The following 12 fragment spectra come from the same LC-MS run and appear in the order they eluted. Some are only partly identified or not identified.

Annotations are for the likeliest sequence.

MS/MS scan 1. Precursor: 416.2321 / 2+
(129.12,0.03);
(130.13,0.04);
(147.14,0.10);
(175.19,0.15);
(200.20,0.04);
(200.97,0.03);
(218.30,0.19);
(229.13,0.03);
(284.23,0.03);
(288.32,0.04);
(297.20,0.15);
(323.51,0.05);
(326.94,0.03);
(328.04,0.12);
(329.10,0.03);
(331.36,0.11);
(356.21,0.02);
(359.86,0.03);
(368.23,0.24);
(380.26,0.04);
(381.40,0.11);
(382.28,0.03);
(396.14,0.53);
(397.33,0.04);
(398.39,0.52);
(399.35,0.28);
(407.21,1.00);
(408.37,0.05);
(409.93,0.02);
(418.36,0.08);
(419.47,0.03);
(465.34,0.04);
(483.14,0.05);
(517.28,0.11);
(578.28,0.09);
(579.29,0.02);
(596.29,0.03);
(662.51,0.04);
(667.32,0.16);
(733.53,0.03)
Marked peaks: y1-H2O = 129.12, y1-NH3 = 130.13, y1 = 147.14, y2-H2O = 200.20, y2 = 218.30, b3-H2O = 297.20, y3 = 331.36, precursor-H2O²⁺ = 407.21, y4 = 418.36, y4 iso1 = 419.47, y5 = 517.28, b6-H2O = 596.29, b7-H2O = 667.32
Candidates, best first:
#1 EGQVSLAK (confident)
Elemental formula: C35H62N10O13 | Share of listed intensity explained: 44% | Stretches of unproven order: E1-Q3

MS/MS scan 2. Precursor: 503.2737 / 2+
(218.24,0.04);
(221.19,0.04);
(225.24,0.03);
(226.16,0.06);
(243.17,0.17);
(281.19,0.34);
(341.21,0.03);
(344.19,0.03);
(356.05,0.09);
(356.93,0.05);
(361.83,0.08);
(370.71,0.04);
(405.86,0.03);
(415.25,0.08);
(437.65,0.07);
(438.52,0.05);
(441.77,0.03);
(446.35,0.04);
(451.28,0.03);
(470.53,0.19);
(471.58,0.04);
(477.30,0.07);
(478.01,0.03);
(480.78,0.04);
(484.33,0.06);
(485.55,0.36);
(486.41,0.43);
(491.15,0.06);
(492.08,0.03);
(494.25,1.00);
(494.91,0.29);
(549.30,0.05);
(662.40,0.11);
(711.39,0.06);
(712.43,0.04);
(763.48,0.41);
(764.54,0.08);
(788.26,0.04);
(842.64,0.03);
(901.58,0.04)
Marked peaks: y2 = 218.24, b2-H2O = 225.24, b2-NH3 = 226.16, b2 = 243.17, b3 = 344.19, y8²⁺ = 446.35, precursor-H2O²⁺ = 494.25, y5 = 549.30, y6 = 662.40, y7 = 763.48, y7 iso1 = 764.54, b7 = 788.26
Candidates, best first:
#1 NQTIM(ox)AIAK (confident)
Elemental formula: C42H76N12O14S | Share of listed intensity explained: 43% | Stretches of unproven order: M5-I7, A8-K9

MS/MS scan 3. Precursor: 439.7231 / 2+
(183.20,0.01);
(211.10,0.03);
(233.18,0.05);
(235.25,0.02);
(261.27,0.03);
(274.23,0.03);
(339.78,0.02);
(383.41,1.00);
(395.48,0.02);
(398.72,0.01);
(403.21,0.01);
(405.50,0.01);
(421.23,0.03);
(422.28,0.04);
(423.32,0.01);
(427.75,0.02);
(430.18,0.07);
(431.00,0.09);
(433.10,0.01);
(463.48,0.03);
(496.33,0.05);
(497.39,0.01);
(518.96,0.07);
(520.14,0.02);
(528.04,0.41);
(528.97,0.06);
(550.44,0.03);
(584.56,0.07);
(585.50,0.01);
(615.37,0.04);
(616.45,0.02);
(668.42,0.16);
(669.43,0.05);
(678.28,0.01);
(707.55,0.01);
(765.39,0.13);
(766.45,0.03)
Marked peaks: b2 = 211.10, y7²⁺ or b4 = 383.41, precursor-H2O²⁺ = 431.00, y4 = 496.33, y4 iso1 = 497.39, y6 = 668.42, y6 iso1 = 669.43, y7 = 765.39, y7 iso1 = 766.45
Candidates, best first:
#1 IPGDFSSR (leaning)

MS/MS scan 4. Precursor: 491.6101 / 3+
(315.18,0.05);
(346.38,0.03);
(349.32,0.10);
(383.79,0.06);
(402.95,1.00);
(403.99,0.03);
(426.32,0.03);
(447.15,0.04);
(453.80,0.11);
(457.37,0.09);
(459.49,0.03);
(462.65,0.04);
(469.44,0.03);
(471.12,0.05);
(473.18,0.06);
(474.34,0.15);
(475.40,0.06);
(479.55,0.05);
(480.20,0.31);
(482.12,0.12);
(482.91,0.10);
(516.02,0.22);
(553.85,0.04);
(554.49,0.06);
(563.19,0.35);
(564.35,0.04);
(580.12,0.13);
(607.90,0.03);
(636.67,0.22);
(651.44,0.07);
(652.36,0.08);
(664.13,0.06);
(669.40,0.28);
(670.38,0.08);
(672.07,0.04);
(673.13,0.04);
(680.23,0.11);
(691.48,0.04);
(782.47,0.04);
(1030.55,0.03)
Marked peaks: b3 = 315.18, y6²⁺ = 346.38, y3 = 349.32, y7²⁺ = 402.95, b4-NH3 = 426.32, y12³⁺ = 453.80, y9²⁺ = 516.02, y5 or b10²⁺ = 563.19, y10²⁺ = 580.12, y11²⁺ = 636.67, b6-H2O = 651.44, b6-NH3 = 652.36, b12²⁺ = 664.13, b6 = 669.40, b6 iso1 = 670.38, y12²⁺ = 680.23, y6 = 691.48, b7 = 782.47, y9 = 1030.55
Candidates, best first:
#1 NSLKPELKVDAMK (confident)
Elemental formula: C64H113N17O20S | Share of listed intensity explained: 67% | Stretches of unproven order: P5-E6, K8-D10, A11-M12

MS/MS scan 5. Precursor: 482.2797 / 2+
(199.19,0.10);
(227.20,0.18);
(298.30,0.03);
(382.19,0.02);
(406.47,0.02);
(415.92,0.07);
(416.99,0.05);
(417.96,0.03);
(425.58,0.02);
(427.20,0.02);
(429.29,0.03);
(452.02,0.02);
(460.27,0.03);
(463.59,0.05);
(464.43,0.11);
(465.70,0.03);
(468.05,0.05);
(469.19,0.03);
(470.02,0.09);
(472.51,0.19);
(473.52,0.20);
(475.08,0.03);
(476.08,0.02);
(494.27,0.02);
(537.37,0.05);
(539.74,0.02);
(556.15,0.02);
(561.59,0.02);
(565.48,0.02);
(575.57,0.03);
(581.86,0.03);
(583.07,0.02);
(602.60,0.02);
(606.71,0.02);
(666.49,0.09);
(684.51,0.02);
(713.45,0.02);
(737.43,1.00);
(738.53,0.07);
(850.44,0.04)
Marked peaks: a2 = 199.19, b2 = 227.20, b3 = 298.30, b4 = 427.20, precursor-H2O²⁺ = 473.52, y4 = 537.37, y5 = 666.49, y6 = 737.43, y6 iso1 = 738.53, y7 = 850.44
Candidates, best first:
#1 ILAEYNLK (leaning)

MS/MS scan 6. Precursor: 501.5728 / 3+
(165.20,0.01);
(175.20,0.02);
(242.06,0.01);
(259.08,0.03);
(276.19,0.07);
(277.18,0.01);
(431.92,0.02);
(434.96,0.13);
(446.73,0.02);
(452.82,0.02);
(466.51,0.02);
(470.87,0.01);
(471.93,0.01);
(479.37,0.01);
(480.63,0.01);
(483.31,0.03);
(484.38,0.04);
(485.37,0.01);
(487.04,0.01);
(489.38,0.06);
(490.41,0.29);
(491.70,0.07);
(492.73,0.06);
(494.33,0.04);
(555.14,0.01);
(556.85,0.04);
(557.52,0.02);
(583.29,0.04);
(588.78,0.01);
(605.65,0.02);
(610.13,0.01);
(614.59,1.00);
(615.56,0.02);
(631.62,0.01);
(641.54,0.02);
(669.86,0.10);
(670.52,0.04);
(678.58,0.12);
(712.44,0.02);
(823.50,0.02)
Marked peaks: b2-NH3 = 259.08, b2 = 276.19, y7²⁺ = 434.96, y8-H2O²⁺ = 490.41, y4 = 494.33, y9²⁺ = 556.85, y10²⁺ = 614.59, y5 = 641.54, y11²⁺ = 678.58, y6 = 712.44
Candidates, best first:
#1 FQDDERAFGYVR (confident)
Elemental formula: C67H95N19O21 | Share of listed intensity explained: 70% | Stretches of unproven order: D4-E5, G9-R12

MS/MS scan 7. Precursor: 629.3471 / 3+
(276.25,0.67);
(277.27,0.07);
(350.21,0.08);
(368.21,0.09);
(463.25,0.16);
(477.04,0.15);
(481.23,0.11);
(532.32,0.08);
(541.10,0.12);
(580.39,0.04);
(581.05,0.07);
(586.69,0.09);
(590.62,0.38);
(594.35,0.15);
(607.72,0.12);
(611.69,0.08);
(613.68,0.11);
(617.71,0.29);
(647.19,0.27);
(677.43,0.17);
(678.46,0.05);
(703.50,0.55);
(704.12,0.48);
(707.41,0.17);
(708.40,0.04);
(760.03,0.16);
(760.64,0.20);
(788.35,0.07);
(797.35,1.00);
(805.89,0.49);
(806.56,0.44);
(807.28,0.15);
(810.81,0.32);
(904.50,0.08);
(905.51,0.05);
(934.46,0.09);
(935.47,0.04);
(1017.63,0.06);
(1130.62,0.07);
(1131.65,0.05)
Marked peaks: y2 = 276.25, b3-H2O = 350.21, b3 = 368.21, b4-H2O = 463.25, y8²⁺ = 477.04, b4 = 481.23, y9²⁺ = 541.10, y15³⁺ = 586.69, y10²⁺ = 590.62, b5 = 594.35, y11²⁺ = 647.19, y12²⁺ = 703.50, b6 = 707.41, b6 iso1 = 708.40, y13²⁺ = 760.03, b14²⁺ = 805.89, y14²⁺ = 810.81, b8 or y8-H2O = 934.46
Candidates, best first:
#1 (ac)-SHTILLVQPNPRPDTR (confident)
Elemental formula: C82H136N26O25 | Share of listed intensity explained: 52% | Stretches of unproven order: P9-D14, T15-R16

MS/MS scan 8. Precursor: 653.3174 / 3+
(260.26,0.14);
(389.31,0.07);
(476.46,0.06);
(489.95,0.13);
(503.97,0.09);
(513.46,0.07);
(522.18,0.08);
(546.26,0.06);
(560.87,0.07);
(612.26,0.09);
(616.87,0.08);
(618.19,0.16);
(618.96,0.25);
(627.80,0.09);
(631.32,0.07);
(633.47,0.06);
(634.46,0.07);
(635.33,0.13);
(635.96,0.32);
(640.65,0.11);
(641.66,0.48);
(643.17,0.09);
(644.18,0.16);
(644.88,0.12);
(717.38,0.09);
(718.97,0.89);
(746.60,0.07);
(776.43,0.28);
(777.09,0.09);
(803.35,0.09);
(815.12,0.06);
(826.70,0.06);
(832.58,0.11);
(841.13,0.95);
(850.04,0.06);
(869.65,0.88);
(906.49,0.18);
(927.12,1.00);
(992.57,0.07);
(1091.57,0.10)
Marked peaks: y4-H2O = 389.31, b9²⁺ = 489.95, b5 = 513.46, y5 = 522.18, b11²⁺ = 618.96, b13²⁺ = 718.97, b14²⁺ = 776.43, b15²⁺ = 841.13, y16-H2O²⁺ = 850.04, b16²⁺ = 869.65, y17-H2O²⁺ = 906.49, b17²⁺ = 927.12
Candidates, best first:
#1 KLDGVPVIREEAEDEGDS (fairly confident)
Elemental formula: C81H132N22O34 | Share of listed intensity explained: 60% | Stretches of unproven order: K1-V5, P6-R9, A12-E13

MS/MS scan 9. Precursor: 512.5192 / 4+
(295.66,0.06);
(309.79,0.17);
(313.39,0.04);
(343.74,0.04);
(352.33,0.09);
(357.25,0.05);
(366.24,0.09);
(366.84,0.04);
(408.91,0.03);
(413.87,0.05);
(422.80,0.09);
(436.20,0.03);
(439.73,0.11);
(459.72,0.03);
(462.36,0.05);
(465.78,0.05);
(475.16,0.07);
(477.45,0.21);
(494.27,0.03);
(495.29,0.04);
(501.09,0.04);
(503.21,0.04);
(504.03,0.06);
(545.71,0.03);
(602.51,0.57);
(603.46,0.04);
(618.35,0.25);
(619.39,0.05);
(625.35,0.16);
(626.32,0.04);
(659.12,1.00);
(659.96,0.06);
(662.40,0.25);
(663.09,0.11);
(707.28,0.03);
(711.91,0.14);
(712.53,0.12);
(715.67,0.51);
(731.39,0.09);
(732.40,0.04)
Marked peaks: b5²⁺ = 309.79, b6²⁺ = 366.24, b7²⁺ = 422.80, y11³⁺ = 439.73, y4 = 462.36, y8²⁺ or y12³⁺ = 477.45, y10²⁺ = 602.51, b5 = 618.35, b5 iso1 = 619.39, y5 = 625.35, y5 iso1 = 626.32, y11²⁺ = 659.12, b11²⁺ = 662.40, b12²⁺ = 711.91, y12²⁺ = 715.67, b6 = 731.39, b6 iso1 = 732.40
Candidates, best first:
#1 DKSTWLIIHDNVYDVTK (confident)
Elemental formula: C93H143N23O29 | Share of listed intensity explained: 76% | Stretches of unproven order: D1-W5, I8-N11, D14-K17

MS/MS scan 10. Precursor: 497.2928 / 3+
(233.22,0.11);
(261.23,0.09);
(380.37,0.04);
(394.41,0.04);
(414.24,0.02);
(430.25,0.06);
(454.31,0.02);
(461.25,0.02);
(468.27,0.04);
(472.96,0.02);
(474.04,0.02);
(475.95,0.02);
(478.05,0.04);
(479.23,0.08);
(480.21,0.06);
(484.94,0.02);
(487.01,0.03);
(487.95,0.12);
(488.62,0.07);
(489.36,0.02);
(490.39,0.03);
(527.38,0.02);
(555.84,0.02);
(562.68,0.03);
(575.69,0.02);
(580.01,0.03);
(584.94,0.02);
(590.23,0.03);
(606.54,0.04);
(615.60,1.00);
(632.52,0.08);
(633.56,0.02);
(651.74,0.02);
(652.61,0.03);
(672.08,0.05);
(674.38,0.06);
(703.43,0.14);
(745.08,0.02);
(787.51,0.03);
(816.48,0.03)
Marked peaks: a2 = 233.22, b2 = 261.23, b7²⁺ = 394.41, y5-H2O = 527.38, y11²⁺ = 580.01, y12²⁺ = 615.60, y6 = 632.52, y6 iso1 = 633.56, y13²⁺ = 672.08, b6 = 674.38, y7 = 703.43, b7 = 787.51, y8 = 816.48
Candidates, best first:
#1 FLADKVIASDLGIK (confident)
Elemental formula: C69H116N16O20 | Share of listed intensity explained: 64% | Stretches of unproven order: D4-V6, S9-K14

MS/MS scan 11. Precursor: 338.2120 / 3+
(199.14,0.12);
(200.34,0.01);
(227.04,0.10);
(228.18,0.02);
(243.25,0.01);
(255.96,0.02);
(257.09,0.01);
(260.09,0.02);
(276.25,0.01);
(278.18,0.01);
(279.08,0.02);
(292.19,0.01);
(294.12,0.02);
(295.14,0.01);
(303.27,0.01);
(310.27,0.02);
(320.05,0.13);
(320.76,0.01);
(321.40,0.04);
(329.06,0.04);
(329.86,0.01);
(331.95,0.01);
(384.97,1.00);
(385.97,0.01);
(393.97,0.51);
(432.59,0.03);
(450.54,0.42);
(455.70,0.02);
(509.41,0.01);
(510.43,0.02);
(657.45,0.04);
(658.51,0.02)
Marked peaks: a2 or y3²⁺ = 199.14, b2 = 227.04, y5²⁺ = 329.06, y6-H2O²⁺ = 384.97, y6²⁺ = 393.97, y7²⁺ = 450.54, y5 = 657.45, y5 iso1 = 658.51
Candidates, best first:
#1 LLEFLHLK (confident)
Elemental formula: C50H81N11O11 | Share of listed intensity explained: 82% | Stretches of unproven order: F4-K8

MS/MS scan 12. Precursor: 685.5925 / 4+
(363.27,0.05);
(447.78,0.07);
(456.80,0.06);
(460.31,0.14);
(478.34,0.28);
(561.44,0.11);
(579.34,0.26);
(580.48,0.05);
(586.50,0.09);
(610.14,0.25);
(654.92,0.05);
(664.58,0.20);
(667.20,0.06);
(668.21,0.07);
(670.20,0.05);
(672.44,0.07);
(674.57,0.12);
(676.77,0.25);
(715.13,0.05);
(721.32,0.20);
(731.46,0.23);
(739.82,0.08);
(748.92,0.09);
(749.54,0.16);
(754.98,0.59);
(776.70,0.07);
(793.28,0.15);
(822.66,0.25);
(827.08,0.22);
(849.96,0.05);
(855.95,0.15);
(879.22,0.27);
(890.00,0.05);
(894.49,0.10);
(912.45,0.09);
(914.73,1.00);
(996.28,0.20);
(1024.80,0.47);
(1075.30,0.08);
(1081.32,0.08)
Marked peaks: y3 = 363.27, y8²⁺ = 456.80, y4-H2O = 460.31, y4 = 478.34, y5-H2O = 561.44, y5 = 579.34, y5 iso1 = 580.48, b15³⁺ = 586.50, b16³⁺ = 610.14, b17³⁺ = 664.58, b19³⁺ = 721.32, y7-H2O = 731.46, y7 = 749.54, b20³⁺ = 754.98, b21³⁺ = 793.28, b14²⁺ = 822.66, b22³⁺ = 827.08, b23³⁺ = 855.95, b15²⁺ = 879.22, y8-H2O = 894.49, y8 = 912.45, b16²⁺ = 914.73, b17²⁺ = 996.28, b18²⁺ = 1024.80, b19²⁺ = 1081.32
Candidates, best first:
#1 IKDKPTDEELDMLDLAYGLTDTSR (fairly confident)
Elemental formula: C117H191N29O44S | Share of listed intensity explained: 82% | Stretches of unproven order: I1-D14

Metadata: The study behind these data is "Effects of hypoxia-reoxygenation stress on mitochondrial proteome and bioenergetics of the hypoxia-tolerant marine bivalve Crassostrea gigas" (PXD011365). Derived from Magallana gigas. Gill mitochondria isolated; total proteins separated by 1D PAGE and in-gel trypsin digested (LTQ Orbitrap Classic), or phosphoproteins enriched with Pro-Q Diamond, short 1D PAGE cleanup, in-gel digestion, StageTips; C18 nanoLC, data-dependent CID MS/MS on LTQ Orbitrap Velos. Experimental condition: material: gill mitochondria. The proteins underwent trypsin digestion. Which fragmentation method? CID. Low-resolution MS/MS; allow 0.5 m/z on fragment masses.